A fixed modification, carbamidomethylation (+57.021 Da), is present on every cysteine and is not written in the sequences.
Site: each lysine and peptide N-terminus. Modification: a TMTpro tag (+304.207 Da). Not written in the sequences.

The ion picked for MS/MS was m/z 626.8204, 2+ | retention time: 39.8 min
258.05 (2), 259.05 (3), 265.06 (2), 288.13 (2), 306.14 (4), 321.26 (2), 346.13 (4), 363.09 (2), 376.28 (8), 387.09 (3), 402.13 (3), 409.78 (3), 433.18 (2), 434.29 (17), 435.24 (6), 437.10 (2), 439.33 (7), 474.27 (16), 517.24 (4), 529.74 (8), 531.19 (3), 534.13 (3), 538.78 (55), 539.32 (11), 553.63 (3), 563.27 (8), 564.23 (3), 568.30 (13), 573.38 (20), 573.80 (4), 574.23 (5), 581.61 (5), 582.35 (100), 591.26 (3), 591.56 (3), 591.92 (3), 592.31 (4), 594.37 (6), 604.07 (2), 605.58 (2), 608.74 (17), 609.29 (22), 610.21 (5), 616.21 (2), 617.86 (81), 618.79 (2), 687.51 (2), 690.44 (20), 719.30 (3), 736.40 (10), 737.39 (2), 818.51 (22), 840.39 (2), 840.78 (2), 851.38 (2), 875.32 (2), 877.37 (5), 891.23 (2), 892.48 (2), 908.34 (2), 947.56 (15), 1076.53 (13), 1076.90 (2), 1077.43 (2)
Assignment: AGTGVQEESA, 0.99
Modifications: only the fixed ones
Explained intensity: 36%
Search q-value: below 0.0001
Observed mass: 1251.626 Da
Stretches of unproven order: S9-A10
Identified fragments:
306.14	y3
376.28	b1
433.18	b2
435.24	y4
563.27	y5
564.23	y5 iso1
573.38	b4-H2O
591.26	b4
617.86	precursor-H2O^2+
690.44	b5
719.30	y7
818.51	b6
877.37	y9
947.56	b7
1076.53	b8

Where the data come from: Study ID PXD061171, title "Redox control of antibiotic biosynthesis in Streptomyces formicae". Organism(s): Streptomyces formicae. Recorded for this sample: material: whole-cell biomass; medium: SFM agar; time: 5 days growth. Protease used: trypsin. Which instrument and fragmentation? Orbitrap Eclipse and CID. MS2 resolution: low (0.5 m/z tolerance).